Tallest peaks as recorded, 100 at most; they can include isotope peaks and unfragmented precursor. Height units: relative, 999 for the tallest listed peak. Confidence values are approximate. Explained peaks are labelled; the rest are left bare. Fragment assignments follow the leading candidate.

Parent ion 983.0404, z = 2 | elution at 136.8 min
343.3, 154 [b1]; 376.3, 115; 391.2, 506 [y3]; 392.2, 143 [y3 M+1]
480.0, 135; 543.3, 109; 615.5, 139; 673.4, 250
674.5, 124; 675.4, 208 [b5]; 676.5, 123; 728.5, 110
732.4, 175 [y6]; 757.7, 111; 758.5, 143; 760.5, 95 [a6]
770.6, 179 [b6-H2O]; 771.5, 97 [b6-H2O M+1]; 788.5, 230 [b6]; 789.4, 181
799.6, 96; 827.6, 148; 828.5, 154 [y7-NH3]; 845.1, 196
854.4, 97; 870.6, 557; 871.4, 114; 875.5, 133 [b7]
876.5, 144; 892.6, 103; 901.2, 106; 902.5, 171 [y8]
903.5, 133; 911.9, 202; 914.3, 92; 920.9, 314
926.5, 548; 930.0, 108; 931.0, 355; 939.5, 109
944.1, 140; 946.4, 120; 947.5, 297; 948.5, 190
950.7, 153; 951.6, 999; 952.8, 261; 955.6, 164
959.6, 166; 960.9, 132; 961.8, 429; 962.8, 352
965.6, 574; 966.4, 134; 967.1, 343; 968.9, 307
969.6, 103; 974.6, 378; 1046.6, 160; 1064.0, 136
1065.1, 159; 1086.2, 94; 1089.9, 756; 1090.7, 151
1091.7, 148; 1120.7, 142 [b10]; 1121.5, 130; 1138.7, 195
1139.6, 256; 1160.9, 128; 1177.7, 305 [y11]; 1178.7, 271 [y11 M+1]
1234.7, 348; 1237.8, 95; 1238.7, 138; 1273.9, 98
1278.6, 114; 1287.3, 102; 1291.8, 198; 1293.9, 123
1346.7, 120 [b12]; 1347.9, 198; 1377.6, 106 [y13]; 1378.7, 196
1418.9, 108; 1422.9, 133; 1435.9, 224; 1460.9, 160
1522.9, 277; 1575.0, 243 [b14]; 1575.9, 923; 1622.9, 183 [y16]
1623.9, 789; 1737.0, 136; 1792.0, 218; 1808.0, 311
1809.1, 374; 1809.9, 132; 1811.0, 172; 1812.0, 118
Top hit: (tmt)-LTSGSLSTSGILLDSER, 90%
Calculated monoisotopic mass: 1964.0629 Da
Bond coverage: 10 of 16
Protein's organism: Homo sapiens
Precursor neutral mass: 1964.066 Da
Order not fixed by the main ion series: T2-G4, T8-S9, L13-D14, S15-R17

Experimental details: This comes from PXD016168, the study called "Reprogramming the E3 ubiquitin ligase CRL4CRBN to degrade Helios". Taxon: Homo sapiens. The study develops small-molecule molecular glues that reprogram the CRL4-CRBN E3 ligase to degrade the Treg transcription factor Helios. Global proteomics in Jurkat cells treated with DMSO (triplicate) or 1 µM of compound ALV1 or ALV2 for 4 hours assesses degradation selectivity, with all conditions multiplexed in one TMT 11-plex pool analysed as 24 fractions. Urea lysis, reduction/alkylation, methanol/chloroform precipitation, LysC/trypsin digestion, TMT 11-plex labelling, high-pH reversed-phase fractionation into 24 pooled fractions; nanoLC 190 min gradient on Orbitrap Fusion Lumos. Enzymatic digestion was performed using trypsin. Mass spectrometer Orbitrap Fusion Lumos, fragmentation CID. Fragment masses are of low resolution, good to about 0.5 m/z.